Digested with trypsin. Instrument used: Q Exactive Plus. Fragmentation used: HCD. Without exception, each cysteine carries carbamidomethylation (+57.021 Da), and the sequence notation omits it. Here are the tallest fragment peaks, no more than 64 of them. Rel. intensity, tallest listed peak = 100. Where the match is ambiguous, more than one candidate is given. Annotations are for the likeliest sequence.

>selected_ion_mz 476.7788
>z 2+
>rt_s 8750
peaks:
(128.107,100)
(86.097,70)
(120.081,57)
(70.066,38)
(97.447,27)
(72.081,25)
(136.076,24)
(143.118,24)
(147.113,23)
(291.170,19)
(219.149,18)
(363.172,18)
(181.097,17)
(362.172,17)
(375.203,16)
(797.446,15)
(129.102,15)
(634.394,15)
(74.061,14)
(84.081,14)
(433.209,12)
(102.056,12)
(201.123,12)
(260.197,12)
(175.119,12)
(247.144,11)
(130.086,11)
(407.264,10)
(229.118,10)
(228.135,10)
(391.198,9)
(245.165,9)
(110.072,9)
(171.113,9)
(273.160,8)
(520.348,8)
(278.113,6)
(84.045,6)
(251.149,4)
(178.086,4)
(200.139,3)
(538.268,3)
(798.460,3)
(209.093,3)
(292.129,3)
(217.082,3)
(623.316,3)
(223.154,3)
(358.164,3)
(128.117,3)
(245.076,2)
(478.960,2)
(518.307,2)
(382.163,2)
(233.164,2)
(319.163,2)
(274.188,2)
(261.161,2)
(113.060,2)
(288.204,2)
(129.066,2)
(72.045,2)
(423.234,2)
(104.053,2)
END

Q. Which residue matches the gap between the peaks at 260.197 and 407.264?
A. Gap: 147.067 | Match: phenylalanine (F) | Residue mass: 147.068

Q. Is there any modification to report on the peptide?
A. Yes. To report: acetylation on the N-terminus.

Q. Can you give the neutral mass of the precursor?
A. Subtract 1.00728 from the m/z and multiply the result by 2: 951.543 Da.

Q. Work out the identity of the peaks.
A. 84.081 (imm(K-NH3)), 86.097 (imm(L/I)), 120.081 (imm(F)), 128.107 (a1+), 129.102 (y1-H2O+), 130.086 (y1-NH3+), 136.076 (imm(Y)), 147.113 (y1+), 200.139 (int. NL-CO), 228.135 (int. NL), 233.164 (int. LF-CO), 260.197 (y2+), 261.161 (int. LF), 278.113 (int. YN), 291.170 (a2+), 319.163 (b2+), 375.203 (int. NLF), 391.198 (int. YNL), 407.264 (y3+), 433.209 (b3+), 520.348 (y4+), 538.268 (int. YNLF), 634.394 (y5+), 797.446 (y6+)

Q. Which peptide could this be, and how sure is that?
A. [Acetyl]-LYNLFLK (confidence 90%)

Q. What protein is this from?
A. Succinate--CoA ligase [ADP-forming] subunit beta, mitochondrial (Sucla2, Q9Z2I9), residues 243 to 249.

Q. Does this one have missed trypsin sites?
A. Missed cleavages: none.

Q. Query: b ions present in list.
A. b2 and b3.

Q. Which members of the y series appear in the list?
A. y1, y2, y3, y4, y5 and y6.